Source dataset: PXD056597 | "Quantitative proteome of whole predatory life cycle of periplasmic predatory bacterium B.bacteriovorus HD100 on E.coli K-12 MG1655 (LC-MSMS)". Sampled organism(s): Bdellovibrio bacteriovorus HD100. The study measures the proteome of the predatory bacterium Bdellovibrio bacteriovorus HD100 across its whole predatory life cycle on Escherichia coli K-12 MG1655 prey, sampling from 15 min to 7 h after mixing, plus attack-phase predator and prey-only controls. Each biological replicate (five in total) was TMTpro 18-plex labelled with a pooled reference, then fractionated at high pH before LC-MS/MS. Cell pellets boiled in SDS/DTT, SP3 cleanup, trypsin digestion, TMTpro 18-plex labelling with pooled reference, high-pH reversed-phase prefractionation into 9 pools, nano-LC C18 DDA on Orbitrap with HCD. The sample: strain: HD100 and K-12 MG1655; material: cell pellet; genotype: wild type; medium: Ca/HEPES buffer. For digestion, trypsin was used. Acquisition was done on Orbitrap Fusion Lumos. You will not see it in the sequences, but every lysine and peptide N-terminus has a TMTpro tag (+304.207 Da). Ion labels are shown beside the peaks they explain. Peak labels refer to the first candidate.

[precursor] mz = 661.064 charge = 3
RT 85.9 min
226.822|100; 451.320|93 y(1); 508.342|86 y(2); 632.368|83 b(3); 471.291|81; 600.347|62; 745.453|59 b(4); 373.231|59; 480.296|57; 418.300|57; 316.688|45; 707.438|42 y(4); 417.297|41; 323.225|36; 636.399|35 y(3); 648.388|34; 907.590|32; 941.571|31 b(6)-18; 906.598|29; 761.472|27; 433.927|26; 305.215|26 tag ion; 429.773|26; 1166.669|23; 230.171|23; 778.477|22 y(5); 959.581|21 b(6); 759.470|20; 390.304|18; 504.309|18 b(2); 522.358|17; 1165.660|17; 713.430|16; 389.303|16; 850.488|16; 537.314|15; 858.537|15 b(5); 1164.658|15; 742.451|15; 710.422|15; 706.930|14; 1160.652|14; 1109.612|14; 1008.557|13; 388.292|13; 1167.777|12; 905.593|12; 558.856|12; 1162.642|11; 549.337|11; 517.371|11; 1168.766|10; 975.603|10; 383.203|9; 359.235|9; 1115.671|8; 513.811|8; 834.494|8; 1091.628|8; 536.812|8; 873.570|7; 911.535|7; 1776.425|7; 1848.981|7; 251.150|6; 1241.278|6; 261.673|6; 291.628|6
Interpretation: AQQLITMLAAQGK
ID confidence: near certain
PTMs: only the fixed ones | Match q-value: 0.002 | Source protein: Uncharacterized protein (Bd0794, Q6MPQ3) | Precursor neutral mass: 1980.170 Da